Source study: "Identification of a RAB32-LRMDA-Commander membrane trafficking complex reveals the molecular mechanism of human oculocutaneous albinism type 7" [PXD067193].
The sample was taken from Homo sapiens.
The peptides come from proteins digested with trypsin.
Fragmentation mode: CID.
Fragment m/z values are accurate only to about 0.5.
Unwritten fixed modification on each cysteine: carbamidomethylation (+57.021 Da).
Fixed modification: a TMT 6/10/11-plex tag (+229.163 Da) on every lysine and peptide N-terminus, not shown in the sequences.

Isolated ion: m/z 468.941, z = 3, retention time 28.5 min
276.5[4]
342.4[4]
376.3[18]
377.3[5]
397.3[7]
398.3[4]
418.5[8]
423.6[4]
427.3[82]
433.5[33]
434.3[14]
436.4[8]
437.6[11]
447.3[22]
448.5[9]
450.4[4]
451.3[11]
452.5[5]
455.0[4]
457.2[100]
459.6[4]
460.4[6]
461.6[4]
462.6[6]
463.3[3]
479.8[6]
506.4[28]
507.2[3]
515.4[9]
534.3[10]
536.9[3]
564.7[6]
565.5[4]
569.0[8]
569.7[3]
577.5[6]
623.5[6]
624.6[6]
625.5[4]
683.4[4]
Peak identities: 376.3 [y1]; 447.3 [y2]; 534.3 [y3]; 683.4 [b4]; 436.4 [b6^2+]; 506.4 [b8-H2O^2+]; 427.3 [a2]; 515.4 [b8^2+ or y8-H2O^2+]; 377.3 [y1 isotope]; 448.5 [y2 isotope]
Likeliest peptide: QPVESTSAK - 98%
Molecular formula: C55[13C]8H107N13[15N]2O20; Theoretical neutral mass: 1403.8026 Da; Intensity explained: 40%; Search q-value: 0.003; Protein: Anillin (ANLN, Q9NQW6); Species: Homo sapiens; Order taken from the database: Q1-E4, S5-T6